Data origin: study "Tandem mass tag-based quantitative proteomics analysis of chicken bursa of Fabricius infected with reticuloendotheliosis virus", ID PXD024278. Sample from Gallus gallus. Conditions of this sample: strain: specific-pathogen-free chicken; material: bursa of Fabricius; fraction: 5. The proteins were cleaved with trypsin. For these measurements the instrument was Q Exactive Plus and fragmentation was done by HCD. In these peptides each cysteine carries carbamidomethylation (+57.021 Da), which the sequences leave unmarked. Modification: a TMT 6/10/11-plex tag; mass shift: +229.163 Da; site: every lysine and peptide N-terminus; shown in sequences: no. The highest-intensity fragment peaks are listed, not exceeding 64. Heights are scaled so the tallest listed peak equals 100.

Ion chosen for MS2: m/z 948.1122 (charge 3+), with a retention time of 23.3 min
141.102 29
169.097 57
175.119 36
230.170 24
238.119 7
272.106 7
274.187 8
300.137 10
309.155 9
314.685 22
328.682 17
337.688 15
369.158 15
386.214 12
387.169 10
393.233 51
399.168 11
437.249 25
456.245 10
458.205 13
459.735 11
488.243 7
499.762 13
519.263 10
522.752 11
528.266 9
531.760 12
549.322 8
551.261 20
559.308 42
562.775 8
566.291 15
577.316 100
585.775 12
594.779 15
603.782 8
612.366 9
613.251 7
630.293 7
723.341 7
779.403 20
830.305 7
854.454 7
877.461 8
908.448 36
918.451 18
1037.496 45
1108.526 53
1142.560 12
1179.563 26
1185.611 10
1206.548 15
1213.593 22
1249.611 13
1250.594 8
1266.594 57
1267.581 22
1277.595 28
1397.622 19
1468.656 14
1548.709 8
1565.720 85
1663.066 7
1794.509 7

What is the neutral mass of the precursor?
The neutral mass is 2841.315 Da, from (m/z − 1.00728) × 3.

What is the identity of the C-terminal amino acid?
Arginine, written R.

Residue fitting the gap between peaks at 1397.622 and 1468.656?
The separation is 71.034, consistent with alanine (A) at residue mass 71.037.

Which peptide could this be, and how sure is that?
YPSPPM[+15.9949]GSGSAPAMSAAEENVEYVR
Conf.: almost certain

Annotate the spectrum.
- int(AP-CO), 141.10
- int(AP), 169.10
- y1, 175.12
- intact tag, 230.17
- y2, 274.19
- int(PAM), 300.14
- int(PAMS), 387.17
- b1, 393.23
- int(PPM[+15.9949]G), 399.17
- y3, 437.25
- int(PAMSA), 458.21
- a3, 549.32
- b3-H2O, 559.31
- y4, 566.29
- b3, 577.32
- y6, 779.40
- b6-CH4SO, 854.45
- y7, 908.45
- b6, 918.45
- y8, 1037.50
- y9, 1108.53
- b10-CH4SO, 1142.56
- y10, 1179.56
- b10, 1206.55
- a11, 1249.61
- y11, 1266.59
- b11, 1277.60
- y12, 1397.62
- y13, 1468.66
- y14-NH3, 1548.71
- y14, 1565.72

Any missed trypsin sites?
None.

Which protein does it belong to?
CRK like proto-onco, adaptor protein (CRKL, A0A8V1A7Z0), residues 206 to 230.

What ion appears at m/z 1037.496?
m/z 1037.496: y8, the last 8 residues (EENVEYVR), charge 1+.